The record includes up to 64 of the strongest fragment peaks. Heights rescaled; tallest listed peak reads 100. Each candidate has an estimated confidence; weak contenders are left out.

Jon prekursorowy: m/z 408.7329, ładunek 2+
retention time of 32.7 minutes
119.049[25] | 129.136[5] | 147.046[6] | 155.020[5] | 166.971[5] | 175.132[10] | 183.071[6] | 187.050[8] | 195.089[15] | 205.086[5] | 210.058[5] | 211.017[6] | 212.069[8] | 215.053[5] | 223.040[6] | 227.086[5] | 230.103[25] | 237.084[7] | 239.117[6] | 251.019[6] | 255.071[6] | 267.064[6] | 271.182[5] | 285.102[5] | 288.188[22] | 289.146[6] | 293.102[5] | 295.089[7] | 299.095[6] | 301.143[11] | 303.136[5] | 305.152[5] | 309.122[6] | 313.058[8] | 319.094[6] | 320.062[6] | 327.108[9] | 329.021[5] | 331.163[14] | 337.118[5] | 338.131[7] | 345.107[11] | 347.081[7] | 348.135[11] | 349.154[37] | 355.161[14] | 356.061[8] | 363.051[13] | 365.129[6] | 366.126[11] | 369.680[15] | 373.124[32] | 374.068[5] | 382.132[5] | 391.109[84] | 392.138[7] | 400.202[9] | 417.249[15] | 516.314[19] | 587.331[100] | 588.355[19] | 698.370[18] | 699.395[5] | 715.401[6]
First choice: TQAVELR
Conf.: 0.99
Close rivals: -
Mods: none
Elemental formula: C34H61N11O12
Calculated monoisotopic mass: 815.4501 Da
Precursor error: +1.4 ppm
Explained intensity: 29%
Backbone bonds with an ion: 5 of 6
Source protein: 3'-5' exoribonuclease HELZ2 (HELZ2, Q9BYK8)
Protein positions: 366-372
Measured neutral mass: 815.451 Da
Residues whose order the peaks leave open: L6-R7
Assigned peaks: y2 = 288.188; y3 = 417.249; y4 = 516.314; y5 = 587.331; y6 = 715.401; b2 = 230.103; b3 = 301.143; b4 = 400.202; y2-NH3 = 271.182; y6-NH3 = 698.370

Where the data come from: Sampled organism(s): Homo sapiens. Proteolysis: trypsin. Setup: Orbitrap Fusion Lumos, HCD.